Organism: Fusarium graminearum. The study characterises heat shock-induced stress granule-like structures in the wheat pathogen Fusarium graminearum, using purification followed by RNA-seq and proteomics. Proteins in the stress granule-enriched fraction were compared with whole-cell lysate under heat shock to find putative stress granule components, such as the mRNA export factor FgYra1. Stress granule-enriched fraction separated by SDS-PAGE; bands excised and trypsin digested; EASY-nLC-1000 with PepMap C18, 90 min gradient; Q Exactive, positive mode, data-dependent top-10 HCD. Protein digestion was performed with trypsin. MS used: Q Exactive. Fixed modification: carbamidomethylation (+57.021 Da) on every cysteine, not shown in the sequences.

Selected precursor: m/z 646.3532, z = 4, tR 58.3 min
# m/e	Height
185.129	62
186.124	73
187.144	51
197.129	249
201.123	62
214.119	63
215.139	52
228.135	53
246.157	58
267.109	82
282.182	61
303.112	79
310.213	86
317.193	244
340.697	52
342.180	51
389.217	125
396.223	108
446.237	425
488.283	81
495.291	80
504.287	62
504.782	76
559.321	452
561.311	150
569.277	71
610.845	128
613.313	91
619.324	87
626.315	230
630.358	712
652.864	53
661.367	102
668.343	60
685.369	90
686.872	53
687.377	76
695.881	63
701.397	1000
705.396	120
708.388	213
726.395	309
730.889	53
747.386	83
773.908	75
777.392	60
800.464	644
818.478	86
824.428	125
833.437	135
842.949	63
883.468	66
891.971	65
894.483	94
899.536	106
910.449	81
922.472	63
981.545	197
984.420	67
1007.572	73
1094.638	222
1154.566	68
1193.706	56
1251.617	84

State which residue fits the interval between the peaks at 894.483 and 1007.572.
The step is 113.089; leucine or isoleucine (L/I) has residue mass 113.084 and matches it.

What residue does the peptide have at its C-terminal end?
Arginine (R)

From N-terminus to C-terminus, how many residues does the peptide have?
A total of 25 residues.

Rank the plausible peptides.
1) EHKFAIPAINVTSSSTVVAALEAAR (firm, 99%)

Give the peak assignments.
y2 at 246.157 | y3 at 317.193 | y4 at 446.237 | y5 at 559.321 | y6 at 630.358 | y7 at 701.397 | y8 at 800.464 | y9 at 899.536 | b2 at 267.109 | b5 at 613.313 | b6 at 726.395 | b8 at 894.483 | b9 at 1007.572 | b9^2 at 504.287 | b10^2 at 561.311 | b11^2 at 610.845 | b12^2 at 661.367 | b17^2 at 891.971 | b6-H2O at 708.388 | b13-H2O^2 at 695.881 | b16-H2O^2 at 833.437 | b17-NH3^2 at 883.468 | internal AI at 185.129 | internal NV-CO at 186.124 | internal VT at 201.123 | internal NV at 214.119 | internal IN at 228.135 | internal AIP at 282.182 | internal PAIN at 396.223 | internal PAINV at 495.291

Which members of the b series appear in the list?
b2, b5, b6, b8, b9, b10, b11, b12 and b17.